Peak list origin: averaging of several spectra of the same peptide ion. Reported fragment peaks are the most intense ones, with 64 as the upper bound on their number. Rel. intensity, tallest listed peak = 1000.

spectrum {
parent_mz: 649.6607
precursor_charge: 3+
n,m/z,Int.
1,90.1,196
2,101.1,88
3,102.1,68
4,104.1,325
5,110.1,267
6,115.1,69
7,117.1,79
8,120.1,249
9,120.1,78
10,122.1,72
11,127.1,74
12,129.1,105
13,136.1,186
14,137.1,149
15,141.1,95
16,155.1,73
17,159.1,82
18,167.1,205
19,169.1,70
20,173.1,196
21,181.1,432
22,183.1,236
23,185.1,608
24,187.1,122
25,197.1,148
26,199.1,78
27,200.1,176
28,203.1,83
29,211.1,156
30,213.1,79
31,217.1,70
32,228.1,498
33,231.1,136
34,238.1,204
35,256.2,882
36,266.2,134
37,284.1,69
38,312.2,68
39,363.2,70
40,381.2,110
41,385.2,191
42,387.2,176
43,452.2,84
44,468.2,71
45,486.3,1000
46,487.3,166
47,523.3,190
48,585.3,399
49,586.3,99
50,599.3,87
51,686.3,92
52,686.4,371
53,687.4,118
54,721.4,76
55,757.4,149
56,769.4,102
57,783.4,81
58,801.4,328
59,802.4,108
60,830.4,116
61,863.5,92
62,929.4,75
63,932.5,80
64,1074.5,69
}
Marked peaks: 228.1: b2, 769.4: b7, 830.4: y7-H2O, 211.1: b2-NH3, 200.1: a2, 104.1: imm. M
Top hit: LNIPMLSAAM(+57.02)DTVTEAR(+57.02)
Posterior probability: 70%
Also possible: LNIPM(+57.02)LSAAMDTVTEAR(+57.02) (20%); other (10%)
Protein match: Inosine-5'-monophosphate dehydrogenase (guaB, P0ADG7)
Position in protein: 40-56
Organism: Escherichia coli

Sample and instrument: Organism(s): Escherichia coli. Peptides were fragmented with HCD. Fragments were measured at unit resolution, so match them within 0.5 m/z.